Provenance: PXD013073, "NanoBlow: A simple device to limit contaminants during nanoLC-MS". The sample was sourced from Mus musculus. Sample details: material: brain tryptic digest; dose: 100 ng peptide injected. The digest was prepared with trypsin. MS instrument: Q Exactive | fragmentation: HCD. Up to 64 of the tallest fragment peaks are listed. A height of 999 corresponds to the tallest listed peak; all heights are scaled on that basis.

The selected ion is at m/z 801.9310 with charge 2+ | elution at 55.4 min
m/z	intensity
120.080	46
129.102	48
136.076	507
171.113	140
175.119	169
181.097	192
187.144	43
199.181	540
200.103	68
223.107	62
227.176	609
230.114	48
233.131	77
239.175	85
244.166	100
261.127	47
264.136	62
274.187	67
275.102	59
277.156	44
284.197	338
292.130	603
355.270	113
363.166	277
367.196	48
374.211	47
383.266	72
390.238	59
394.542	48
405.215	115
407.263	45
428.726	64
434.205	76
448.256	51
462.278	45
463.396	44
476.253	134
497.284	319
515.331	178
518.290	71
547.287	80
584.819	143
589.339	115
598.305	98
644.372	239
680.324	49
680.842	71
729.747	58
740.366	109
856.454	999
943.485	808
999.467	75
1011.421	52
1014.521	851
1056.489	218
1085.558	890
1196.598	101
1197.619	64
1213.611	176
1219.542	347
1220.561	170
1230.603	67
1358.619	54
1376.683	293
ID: IIYQAASPDEGALVR
P(correct): 99%
Also possible: none found
Chemical formula: C71H115N19O23; Precursor error: +3.8 ppm; Intensity explained: 69%; Bond coverage: 10 of 14; From protein: Phospholipid-transporting ATPase IA (Atp8a1, P70704); Position in protein: 499-513; Precursor neutral mass: 1601.847 Da; Stretches of unproven order: P8-D9, G11-L13
Peak labels: 856.45 y8; 1085.56 y11; 1014.52 y10; 943.49 y9; 227.18 b2; 292.13 internal YQ; 199.18 a2; 136.08 imm(Y); 1376.68 y13; 363.17 internal YQA; 644.37 y6; 515.33 y5; 1213.61 y12; 175.12 y1; 476.25 internal IYQA; 589.34 b5; 405.22 internal IYQ; 1196.60 y12-NH3; 598.31 y12-H2O 2+; 434.21 internal YQAA; 200.10 internal QA; 274.19 y2; 428.73 y8 2+; 264.14 internal YQ-CO; 390.24 b3; 680.32 y13-NH3 2+; 230.11 internal AAS; 277.16 internal IY
Another precursor seems to contribute: VALVYGQMNEPPGAR [z=2] - 171.11 b2; 284.20 b3; 383.27 b4; 497.28 y5; 740.37 y7; 999.47 y9; 1056.49 y10